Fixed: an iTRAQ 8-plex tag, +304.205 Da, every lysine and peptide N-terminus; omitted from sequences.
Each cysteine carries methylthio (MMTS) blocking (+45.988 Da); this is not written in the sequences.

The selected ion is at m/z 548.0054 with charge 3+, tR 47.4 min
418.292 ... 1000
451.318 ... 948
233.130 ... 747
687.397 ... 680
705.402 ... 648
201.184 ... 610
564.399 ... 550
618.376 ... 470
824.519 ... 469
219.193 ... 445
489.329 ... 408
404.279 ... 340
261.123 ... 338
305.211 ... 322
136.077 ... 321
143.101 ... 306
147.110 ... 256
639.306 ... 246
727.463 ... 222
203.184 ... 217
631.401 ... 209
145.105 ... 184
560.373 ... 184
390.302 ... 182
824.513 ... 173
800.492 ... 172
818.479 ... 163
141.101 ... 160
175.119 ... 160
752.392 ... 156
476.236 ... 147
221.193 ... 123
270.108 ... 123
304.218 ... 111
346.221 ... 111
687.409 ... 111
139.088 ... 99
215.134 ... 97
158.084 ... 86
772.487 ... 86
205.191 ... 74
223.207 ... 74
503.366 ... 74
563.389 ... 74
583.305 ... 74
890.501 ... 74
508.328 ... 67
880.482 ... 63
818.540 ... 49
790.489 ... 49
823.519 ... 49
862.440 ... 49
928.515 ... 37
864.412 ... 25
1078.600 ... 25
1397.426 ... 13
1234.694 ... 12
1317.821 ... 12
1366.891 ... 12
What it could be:
1. IAESIPYLK: 99%
PTMs: only the fixed ones
Precursor mass error: -1.2 ppm
Explained intensity: 52%
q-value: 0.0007
Protein: Aspartyl/asparaginyl beta-hydroxylase (ASPH, Q12797)
Residues: 504-512
Organism: Homo sapiens
Neutral mass: 1640.994 Da
Assignments: immonium Y 136.077 | internal-PY 261.123 | intact tag 305.211 | a1 390.302 | b1 418.292 | y1 451.318 | b2 489.329 | y2 564.399 | b3 618.376 | b4-18 687.397 | b4 705.402 | y3 727.463 | a5 790.489 | b5-18 800.492 | b5 818.479 | y4 824.519 | b7 1078.600

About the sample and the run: The biological source of the sample is Homo sapiens. Conditions of this sample: strain: Calu-3; material: cells. The digesting enzyme was trypsin. Data were collected on TripleTOF 5600.